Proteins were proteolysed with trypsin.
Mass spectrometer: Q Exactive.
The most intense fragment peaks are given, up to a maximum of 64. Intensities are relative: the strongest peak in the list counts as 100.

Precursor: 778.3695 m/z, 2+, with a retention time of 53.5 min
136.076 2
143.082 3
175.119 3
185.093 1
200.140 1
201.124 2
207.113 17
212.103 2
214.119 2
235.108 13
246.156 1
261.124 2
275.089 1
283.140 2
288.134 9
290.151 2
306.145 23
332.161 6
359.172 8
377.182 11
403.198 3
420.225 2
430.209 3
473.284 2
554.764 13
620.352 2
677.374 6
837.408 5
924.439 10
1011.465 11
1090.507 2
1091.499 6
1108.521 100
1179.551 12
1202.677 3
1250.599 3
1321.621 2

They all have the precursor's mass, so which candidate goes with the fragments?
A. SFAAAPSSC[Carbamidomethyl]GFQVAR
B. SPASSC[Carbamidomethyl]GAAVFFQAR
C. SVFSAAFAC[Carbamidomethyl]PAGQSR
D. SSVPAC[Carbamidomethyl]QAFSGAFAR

A; SFAAAPSSC[Carbamidomethyl]GFQVAR. Matching the b and y ions to the spectrum gives 16 for A, 3 for B, 1 for C and 2 for D.

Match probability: 0.99
Ions assigned: 175.119 [y1], 246.156 [y2], 473.284 [y4], 620.352 [y5], 677.374 [y6], 837.408 [y7], 924.439 [y8], 1011.465 [y9], 1108.521 [y10], 554.764 [y10^2+], 1179.551 [y11], 1250.599 [y12], 1321.621 [y13], 235.108 [b2], 306.145 [b3], 377.182 [b4], 1090.507 [y10-18], 1091.499 [y10-17], 288.134 [b3-18], 359.172 [b4-18], 430.209 [b5-18], 207.113 [a2], 143.082 [int AA], 185.093 [int PS], 214.119 [int AAA], 290.151 [int FAA]